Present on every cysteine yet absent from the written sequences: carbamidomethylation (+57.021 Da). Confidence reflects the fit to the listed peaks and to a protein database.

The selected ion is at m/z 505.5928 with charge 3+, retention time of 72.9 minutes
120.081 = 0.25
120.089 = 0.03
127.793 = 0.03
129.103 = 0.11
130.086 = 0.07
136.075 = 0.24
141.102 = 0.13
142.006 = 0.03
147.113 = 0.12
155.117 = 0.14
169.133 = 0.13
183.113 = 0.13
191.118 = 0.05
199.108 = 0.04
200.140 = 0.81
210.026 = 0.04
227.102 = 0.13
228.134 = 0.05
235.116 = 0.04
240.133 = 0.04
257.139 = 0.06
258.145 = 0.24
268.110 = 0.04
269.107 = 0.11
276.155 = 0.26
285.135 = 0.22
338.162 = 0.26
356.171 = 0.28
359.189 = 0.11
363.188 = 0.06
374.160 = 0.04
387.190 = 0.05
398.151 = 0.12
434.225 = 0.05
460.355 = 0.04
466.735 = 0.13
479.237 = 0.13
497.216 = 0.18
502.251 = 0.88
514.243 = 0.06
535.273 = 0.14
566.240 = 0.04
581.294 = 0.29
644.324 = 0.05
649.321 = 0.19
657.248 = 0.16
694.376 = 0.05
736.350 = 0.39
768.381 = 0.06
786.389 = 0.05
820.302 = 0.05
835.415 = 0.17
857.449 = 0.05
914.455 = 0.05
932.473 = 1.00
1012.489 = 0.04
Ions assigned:
Imm-F: 120.081
y1-H2O+: 129.103
y1-NH3+: 130.086
y1+: 147.113
internal PE-CO: 199.108
a2+: 200.140
internal PE: 227.102
b2+: 228.134
internal FH-CO: 257.139
y2-H2O+: 258.145
y2+: 276.155
internal FH: 285.135
internal AFH: 356.171
y3-H2O+: 387.190
y8++: 466.735
y4+: 502.251
y9++: 535.273
y11++: 644.324
y5+: 649.321
y6+: 736.350
y7+: 835.415
y8-H2O+: 914.455
y8+: 932.473
Shortlist:
1) NIAFHPVSFPEEK | high
Modified residues: none; Molecular formula: C71H103N17O20; Error: +0.0 ppm; Matched intensity: 65%; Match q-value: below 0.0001; Protein's organism: Homo sapiens; Precursor neutral mass: 1513.757 Da
Further peaks fit a co-eluting peptide: HMEVCYIFASEK (3+), giving b2+ 269.107, y3+ 363.188, b3+ 398.151, y4+ 434.225, b4+ 497.216, y5+ 581.294, b5+ 657.248, y6+ 694.376

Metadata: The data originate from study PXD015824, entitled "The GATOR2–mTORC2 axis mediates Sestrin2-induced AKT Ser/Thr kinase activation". Organism of origin: Homo sapiens. Sample conditions: strain: HepG2; material: cell lysate; extract: anti-Flag pull-down; time: 24 h after adenovirus. Digestion was done with trypsin. The fragmentation method was HCD, and the measurements were made on Orbitrap Fusion.